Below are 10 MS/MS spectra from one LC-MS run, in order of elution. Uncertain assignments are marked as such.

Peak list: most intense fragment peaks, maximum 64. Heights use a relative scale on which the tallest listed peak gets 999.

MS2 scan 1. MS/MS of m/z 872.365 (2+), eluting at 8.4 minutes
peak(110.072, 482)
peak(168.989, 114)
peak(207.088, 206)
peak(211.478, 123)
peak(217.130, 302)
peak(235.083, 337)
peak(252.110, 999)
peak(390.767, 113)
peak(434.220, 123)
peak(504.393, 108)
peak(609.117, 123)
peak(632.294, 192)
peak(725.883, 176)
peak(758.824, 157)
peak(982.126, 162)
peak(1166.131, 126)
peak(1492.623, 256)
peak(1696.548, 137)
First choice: HNPENEMNNTEGTEK (confidence 60%)
Neutral mass: 1742.715 Da
Fragment matches:
110.072  immonium H
235.083  b(2)-NH3
252.110  b(2)
434.220  y(4)
1492.623  y(13)

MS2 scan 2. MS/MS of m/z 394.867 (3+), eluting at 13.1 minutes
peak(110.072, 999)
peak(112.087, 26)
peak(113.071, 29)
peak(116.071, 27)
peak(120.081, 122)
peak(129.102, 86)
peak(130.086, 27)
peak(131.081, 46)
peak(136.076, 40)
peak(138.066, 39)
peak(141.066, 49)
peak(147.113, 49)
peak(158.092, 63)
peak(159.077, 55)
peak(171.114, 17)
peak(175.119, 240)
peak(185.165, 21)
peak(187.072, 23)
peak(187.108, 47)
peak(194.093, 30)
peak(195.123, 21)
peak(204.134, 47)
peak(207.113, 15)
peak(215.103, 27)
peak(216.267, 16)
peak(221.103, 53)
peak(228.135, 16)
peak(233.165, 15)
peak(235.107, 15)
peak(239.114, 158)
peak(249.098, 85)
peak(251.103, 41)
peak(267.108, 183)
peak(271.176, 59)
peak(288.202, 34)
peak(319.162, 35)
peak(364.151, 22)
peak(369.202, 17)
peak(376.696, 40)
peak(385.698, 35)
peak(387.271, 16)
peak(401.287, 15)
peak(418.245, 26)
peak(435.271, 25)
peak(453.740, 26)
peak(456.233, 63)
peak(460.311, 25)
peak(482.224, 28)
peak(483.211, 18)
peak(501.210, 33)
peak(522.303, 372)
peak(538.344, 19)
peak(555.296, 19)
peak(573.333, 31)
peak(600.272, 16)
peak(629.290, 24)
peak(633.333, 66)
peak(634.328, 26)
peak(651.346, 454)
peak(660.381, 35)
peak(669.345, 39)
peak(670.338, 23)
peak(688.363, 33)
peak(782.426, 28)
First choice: ADDVINVSGHR (confidence 98%)
Backbone bonds with an ion: 7 of 10; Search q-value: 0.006; Neutral mass: 1181.579 Da
Fragment matches:
110.072  immonium H
112.087  immonium R-NH3
158.092  y(1)-NH3
159.077  a(2)
175.119  y(1)
187.072  b(2)
369.202  y(3)
456.233  y(4)
555.296  y(5)
669.345  y(6)
782.426  y(7)

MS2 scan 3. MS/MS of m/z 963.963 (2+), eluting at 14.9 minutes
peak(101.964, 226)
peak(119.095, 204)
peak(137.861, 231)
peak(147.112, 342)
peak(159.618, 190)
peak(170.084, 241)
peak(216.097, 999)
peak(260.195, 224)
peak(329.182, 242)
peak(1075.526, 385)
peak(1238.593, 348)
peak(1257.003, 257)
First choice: SQLNM(+15.99)VYTDKNNNELK (confidence 90%)
Backbone bonds with an ion: 6 of 15; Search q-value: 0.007; Neutral mass: 1925.911 Da
Fragment matches:
147.112  y(1)
216.097  b(2)
260.195  y(2)
329.182  b(3)
1075.526  y(9)
1238.593  y(10)

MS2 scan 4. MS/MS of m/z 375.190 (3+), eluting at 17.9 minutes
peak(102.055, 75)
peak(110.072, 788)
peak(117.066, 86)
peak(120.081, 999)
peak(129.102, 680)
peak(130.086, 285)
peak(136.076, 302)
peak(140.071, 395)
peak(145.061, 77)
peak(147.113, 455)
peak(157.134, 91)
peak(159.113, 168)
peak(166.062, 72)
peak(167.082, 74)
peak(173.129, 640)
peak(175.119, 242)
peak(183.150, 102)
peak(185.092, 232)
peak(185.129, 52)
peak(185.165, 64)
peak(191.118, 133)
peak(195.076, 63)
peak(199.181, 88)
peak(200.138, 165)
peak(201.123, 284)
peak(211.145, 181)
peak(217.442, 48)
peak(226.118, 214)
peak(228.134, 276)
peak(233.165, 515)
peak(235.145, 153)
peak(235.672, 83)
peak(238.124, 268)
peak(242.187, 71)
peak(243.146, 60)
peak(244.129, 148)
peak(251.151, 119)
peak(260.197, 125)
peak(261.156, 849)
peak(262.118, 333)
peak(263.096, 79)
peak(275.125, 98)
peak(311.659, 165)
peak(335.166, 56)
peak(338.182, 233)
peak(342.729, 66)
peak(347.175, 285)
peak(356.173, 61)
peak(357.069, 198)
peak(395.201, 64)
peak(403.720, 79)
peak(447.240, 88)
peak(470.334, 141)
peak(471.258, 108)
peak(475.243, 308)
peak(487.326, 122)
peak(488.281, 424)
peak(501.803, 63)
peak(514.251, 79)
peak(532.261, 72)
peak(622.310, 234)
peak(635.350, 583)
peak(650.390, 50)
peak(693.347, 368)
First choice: ETSLAFHYR (confidence 99%)
Backbone bonds with an ion: 7 of 8; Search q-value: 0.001; Neutral mass: 1122.548 Da
Fragment matches:
102.055  a(1)
110.072  immonium H
120.081  immonium F
136.076  immonium Y
175.119  y(1)
238.124  y(3)^2
311.659  y(4)^2
338.182  y(2)
347.175  y(5)^2
356.173  AFH internal
403.720  y(6)^2
447.240  y(7)^2
475.243  y(3)
622.310  y(4)
693.347  y(5)

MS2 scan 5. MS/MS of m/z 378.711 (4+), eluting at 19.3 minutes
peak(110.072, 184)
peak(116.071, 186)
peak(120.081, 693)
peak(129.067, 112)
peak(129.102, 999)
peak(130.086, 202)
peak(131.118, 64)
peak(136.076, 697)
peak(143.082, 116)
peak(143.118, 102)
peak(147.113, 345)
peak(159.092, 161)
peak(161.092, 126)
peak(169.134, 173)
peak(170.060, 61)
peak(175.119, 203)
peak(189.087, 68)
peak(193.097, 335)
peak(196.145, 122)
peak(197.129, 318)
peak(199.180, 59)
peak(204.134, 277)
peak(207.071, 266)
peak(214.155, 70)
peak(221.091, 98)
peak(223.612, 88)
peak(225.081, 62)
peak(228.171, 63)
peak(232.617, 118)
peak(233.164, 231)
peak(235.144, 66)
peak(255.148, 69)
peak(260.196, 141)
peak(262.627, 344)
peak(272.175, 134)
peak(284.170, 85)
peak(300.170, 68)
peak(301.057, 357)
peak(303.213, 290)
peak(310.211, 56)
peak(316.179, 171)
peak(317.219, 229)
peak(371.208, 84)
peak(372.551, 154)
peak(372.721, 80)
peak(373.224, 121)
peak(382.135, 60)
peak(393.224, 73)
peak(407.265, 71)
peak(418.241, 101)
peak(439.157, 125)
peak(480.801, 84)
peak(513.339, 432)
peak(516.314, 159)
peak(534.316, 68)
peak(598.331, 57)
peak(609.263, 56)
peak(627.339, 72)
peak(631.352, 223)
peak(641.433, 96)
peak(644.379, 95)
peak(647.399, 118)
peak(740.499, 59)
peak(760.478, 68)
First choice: DEHGIGYVKPVLGK (confidence 99%)
Backbone bonds with an ion: 10 of 13; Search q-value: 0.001; Neutral mass: 1510.815 Da
Fragment matches:
110.072  immonium H
129.102  y(1)-H2O
130.086  y(1)-NH3
136.076  immonium Y
147.113  y(1)
204.134  y(2)
310.211  PVL internal
317.219  y(3)
382.135  b(3)
439.157  b(4)
480.801  y(9)^2
513.339  y(5)
609.263  b(6)
641.433  y(6)
740.499  y(7)

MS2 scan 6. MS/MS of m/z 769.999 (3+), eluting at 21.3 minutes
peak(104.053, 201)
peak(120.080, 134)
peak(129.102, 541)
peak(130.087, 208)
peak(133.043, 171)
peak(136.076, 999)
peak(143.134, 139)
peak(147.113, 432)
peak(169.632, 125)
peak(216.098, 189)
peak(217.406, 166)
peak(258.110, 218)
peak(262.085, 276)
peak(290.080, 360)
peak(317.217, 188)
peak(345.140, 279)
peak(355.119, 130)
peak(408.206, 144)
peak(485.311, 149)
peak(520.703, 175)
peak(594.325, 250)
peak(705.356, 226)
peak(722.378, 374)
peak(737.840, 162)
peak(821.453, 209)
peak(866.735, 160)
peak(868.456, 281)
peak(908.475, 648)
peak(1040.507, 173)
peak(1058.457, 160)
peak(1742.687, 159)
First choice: C(+57.02)EENKEDYSNMSVQNYGIK (confidence 90%)
Backbone bonds with an ion: 7 of 18; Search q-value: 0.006; Neutral mass: 2306.975 Da
Fragment matches:
104.053  immonium M
129.102  y(1)-H2O
130.087  y(1)-NH3
133.043  a(1)
136.076  immonium Y
147.113  y(1)
262.085  a(2)
290.080  b(2)
317.217  y(3)
594.325  y(5)
705.356  y(6)-NH3
722.378  y(6)
821.453  y(7)
908.475  y(8)

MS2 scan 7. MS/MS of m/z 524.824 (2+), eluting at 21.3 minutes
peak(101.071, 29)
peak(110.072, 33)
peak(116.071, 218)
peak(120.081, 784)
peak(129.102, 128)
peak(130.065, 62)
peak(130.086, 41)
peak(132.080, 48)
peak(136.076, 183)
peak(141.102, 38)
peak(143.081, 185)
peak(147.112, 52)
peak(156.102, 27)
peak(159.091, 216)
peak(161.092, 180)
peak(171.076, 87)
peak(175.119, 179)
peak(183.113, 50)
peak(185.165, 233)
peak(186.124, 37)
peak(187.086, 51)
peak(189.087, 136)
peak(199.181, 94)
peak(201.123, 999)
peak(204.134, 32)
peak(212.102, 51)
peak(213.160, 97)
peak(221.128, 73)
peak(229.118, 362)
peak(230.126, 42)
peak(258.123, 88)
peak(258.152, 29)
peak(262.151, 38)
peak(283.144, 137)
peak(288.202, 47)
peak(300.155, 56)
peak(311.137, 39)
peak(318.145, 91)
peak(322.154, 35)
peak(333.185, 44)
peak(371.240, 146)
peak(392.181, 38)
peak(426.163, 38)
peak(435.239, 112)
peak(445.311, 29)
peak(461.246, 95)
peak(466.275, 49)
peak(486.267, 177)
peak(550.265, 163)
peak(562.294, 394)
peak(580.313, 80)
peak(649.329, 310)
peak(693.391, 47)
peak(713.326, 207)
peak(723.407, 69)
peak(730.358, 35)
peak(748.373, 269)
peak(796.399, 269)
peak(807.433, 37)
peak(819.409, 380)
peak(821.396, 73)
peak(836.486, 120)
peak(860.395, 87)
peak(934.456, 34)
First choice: LVIYDLGKK (confidence 90%)
Backbone bonds with an ion: 4 of 8; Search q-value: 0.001; Neutral mass: 1047.633 Da
Fragment matches:
129.102  y(1)-H2O
130.086  y(1)-NH3
136.076  immonium Y
147.112  y(1)
185.165  a(2)
213.160  b(2)
445.311  y(4)
723.407  y(6)
836.486  y(7)

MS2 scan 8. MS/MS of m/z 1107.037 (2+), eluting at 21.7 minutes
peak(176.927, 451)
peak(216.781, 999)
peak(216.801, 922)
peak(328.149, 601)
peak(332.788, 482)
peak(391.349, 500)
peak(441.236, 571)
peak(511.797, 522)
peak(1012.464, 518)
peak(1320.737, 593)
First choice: TPEIEAAANDAGNKAEADALNK (confidence 60%)
Neutral mass: 2212.059 Da
Fragment matches:
328.149  b(3)
441.236  b(4)
1012.464  b(10)

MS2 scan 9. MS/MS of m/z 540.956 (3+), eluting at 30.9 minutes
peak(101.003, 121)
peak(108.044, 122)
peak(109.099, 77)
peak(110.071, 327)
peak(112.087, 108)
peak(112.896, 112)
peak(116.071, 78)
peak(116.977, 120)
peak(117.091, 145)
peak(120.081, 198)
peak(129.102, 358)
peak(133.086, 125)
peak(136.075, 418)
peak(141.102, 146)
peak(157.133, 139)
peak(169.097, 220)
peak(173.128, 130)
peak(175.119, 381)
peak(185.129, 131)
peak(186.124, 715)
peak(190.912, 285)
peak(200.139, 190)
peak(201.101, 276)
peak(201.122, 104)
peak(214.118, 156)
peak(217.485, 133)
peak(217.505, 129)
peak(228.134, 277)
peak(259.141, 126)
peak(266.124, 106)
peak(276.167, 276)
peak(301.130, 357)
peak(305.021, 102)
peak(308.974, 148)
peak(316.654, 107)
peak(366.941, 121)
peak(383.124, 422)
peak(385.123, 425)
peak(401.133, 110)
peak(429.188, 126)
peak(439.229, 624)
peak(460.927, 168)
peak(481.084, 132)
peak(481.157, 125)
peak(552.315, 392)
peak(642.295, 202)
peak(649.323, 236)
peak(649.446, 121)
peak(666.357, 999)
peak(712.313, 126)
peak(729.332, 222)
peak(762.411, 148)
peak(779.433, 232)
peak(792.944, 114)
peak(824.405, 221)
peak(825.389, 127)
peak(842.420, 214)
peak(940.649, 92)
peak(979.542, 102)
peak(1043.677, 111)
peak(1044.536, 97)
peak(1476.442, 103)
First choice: NVYHQSLINLYTR (confidence 99%)
Backbone bonds with an ion: 9 of 12; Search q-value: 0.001; Neutral mass: 1619.846 Da
Fragment matches:
110.071  immonium H
112.087  immonium R-NH3
136.075  immonium Y
173.128  SL-CO internal
175.119  y(1)
186.124  a(2)
200.139  IN-CO internal
201.122  SL internal
214.118  b(2)
228.134  IN internal
259.141  y(2)-NH3
266.124  HQ internal
276.167  y(2)
301.130  YH internal
429.188  YHQ internal
439.229  y(3)
552.315  y(4)
642.295  b(5)
649.323  y(5)-NH3
666.357  y(5)
712.313  b(6)-NH3
729.332  b(6)
762.411  y(6)-NH3
779.433  y(6)
824.405  b(7)-H2O
825.389  b(7)-NH3
842.420  b(7)
979.542  y(8)

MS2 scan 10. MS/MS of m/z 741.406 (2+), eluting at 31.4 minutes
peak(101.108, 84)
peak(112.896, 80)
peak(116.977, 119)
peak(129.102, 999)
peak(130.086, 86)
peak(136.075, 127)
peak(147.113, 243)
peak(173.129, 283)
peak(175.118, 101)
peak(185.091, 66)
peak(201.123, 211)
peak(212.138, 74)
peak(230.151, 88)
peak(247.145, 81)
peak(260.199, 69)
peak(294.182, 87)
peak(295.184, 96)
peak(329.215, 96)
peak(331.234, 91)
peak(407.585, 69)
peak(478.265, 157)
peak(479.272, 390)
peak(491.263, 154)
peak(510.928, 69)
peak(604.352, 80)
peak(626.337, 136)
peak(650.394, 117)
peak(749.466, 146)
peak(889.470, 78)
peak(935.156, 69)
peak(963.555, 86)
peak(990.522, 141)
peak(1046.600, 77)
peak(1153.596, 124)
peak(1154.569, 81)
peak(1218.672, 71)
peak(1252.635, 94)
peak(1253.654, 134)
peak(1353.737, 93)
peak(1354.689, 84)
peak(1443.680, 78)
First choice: KTVYTADVLC(+57.02)ALK (confidence 99%)
Backbone bonds with an ion: 9 of 12; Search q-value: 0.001; Neutral mass: 1480.797 Da
Fragment matches:
101.108  a(1)
129.102  y(1)-H2O
130.086  y(1)-NH3
136.075  immonium Y
147.113  y(1)
212.138  b(2)-H2O
230.151  b(2)
260.199  y(2)
329.215  b(3)
331.234  y(3)
491.263  y(4)
604.352  y(5)
889.470  y(8)
990.522  y(9)
1153.596  y(10)

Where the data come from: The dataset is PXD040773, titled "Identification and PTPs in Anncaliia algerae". The sample comes from Anncaliia algerae. Spores germinated 2 h at 20 °C; polar tubes sonicated and purified by centrifugation; proteins extracted (total SDS/DTT, SDS, or sequential SDS then DTT), trypsin digested; nano-LC C18, Q Exactive HF-X, data-dependent acquisition, Mascot search. Experimental condition: material: purified polar tubes from germinated spores; extract: 2.5% SDS extract. Protein cleavage by trypsin. The method of fragmentation was HCD.